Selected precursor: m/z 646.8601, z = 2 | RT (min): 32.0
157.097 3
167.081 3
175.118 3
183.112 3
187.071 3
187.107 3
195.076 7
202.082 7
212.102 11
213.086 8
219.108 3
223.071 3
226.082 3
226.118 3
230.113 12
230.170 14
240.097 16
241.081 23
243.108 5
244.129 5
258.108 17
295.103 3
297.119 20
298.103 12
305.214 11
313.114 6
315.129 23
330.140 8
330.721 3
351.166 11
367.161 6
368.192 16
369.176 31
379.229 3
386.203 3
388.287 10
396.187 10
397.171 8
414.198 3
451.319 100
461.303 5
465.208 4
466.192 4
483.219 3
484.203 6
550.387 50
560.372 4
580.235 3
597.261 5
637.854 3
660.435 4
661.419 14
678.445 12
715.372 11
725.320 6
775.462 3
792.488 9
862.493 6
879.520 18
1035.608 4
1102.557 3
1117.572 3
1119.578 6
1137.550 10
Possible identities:
1) QEGVSNQVK(tmtpro) [firm, 99%]
Mass error: -0.0 ppm
Matched intensity: 69%
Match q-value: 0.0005
Precursor neutral mass: 1291.706 Da
Residues whose order the peaks leave open: Q1-E2
Fragment ions: 451.319 y1, 550.387 y2, 678.445 y3, 792.488 y4, 879.520 y5, 1035.608 y7, 258.108 b2, 315.129 b3, 414.198 b4, 660.435 y3-H2O, 661.419 y3-NH3, 775.462 y4-NH3, 862.493 y5-NH3, 240.097 b2-H2O, 241.081 b2-NH3, 297.119 b3-H2O, 298.103 b3-NH3, 396.187 b4-H2O, 397.171 b4-NH3, 483.219 b5-H2O, 484.203 b5-NH3, 597.261 b6-H2O, 725.320 b7-H2O, 230.113 a2, 386.203 a4, 637.854 p-H2O²⁺, 157.097 int. GV, 187.071 int. EG, 187.107 int. VS, 202.082 int. SN, 226.118 int. GVS-H2O, 243.108 int. NQ, 244.129 int. GVS, 330.140 int. SNQ, 305.214 cleaved tag

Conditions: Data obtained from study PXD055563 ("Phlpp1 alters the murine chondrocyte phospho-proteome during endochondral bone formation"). Source organism: Mus musculus. Proteolysis was carried out with trypsin. Instrument of acquisition: Orbitrap Fusion Lumos.